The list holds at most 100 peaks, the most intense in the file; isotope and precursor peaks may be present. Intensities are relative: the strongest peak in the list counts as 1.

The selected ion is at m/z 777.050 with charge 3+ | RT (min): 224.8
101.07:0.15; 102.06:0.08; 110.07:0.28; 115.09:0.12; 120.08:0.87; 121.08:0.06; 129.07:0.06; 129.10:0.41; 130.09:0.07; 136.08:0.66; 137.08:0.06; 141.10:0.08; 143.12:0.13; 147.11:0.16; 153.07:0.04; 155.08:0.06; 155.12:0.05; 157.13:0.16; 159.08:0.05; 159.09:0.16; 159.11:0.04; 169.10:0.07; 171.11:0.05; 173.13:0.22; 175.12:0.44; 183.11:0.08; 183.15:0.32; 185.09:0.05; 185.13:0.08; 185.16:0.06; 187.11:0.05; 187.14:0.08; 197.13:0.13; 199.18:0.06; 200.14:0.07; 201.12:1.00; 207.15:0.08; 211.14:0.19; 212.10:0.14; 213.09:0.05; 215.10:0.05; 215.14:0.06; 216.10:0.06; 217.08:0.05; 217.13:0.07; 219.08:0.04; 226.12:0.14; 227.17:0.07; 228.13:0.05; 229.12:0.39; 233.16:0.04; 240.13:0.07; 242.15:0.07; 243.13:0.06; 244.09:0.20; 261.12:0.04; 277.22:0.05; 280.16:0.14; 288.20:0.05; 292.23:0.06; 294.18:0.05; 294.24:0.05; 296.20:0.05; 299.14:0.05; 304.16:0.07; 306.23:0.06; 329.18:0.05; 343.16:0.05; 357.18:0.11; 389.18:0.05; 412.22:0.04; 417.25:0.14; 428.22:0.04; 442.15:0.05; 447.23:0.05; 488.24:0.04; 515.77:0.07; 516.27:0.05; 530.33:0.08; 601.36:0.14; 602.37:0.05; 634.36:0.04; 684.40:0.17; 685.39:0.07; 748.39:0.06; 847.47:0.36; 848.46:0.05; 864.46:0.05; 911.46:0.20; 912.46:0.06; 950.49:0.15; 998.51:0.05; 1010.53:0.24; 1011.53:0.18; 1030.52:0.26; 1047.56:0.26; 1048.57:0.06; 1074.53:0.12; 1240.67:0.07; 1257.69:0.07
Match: DIVDAGLAGDTNLYYM(ox)ALIER
Estimated confidence: 99%
Modified residues: oxidation on M16
Theoretical neutral mass: 2328.1308 Da
Bonds covered: 8 of 20
Protein: THO complex subunit 5 (THOC5, Q13769)
Residues: 538-558
Residues the ladder does not order: D1-I2, V3-L13, Y15-M16
Fragment annotation: 102.06 immonium E, 136.08 immonium Y, 137.08 immonium Y iso1, 175.12 y1, 201.12 a2, 229.12 b2, 242.15 internal AGL, 244.09 internal DAG, 304.16 y2, 329.18 internal TNL, 343.16 internal VDAG, 417.25 y3, 447.23 y7-H2O++, 530.33 y4, 601.36 y5, 602.37 y5 iso1, 847.47 y7-CH4SO, 911.46 y7, 912.46 y7 iso1, 1010.53 y8-CH4SO, 1011.53 y8-CH4SO iso1, 1074.53 y8

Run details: Sample: Homo sapiens. Proteome profiling of primary human endothelial cells and fibroblasts stimulated with interleukin 1-beta, fractionated into secreted, cytoplasmic and nuclear proteins, to define cell type-specific inflammatory signatures. This dataset holds only the nuclear protein fraction of untreated (control) human umbilical vein endothelial cells. Sample conditions: strain: primary human umbilical vein endothelial cells (HUVEC); material: cells; extract: nuclear protein fraction; treatment: untreated control; method: Q Exactive, data-dependent label-free. Enzymatic digestion was performed using trypsin. The data were collected using HCD fragmentation.